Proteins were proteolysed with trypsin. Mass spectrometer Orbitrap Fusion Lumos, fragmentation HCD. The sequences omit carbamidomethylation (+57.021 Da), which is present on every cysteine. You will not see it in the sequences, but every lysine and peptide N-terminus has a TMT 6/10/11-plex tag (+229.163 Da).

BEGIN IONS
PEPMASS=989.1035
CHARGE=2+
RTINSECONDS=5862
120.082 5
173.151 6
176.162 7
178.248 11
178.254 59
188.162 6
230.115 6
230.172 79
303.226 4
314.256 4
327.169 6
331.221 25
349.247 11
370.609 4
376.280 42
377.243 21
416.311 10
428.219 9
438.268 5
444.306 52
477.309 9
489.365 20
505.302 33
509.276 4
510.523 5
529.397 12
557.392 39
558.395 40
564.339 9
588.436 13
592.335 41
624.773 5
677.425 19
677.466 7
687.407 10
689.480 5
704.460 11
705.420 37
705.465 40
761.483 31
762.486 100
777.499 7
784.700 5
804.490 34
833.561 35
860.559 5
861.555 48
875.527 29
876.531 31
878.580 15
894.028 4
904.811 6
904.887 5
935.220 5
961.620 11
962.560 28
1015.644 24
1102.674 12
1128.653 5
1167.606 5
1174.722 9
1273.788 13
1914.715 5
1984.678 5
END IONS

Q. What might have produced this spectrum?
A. FQSIVASPTQTVIK (prob. 0.99)

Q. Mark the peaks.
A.
230.172,whole tag
376.280,y1
592.335,b3
705.420,b4
804.490,b5
505.302,b2
876.531,b6 iso1
875.527,b6
962.560,b7
1015.644,y7
377.243,b1
489.365,y2
677.425,a4
588.436,y3
1102.674,y8
349.247,a1
687.407,b4-H2O
477.309,a2
564.339,a3
428.219,internal-PTQT
327.169,internal-PTQ
120.082,F immonium
689.480,y4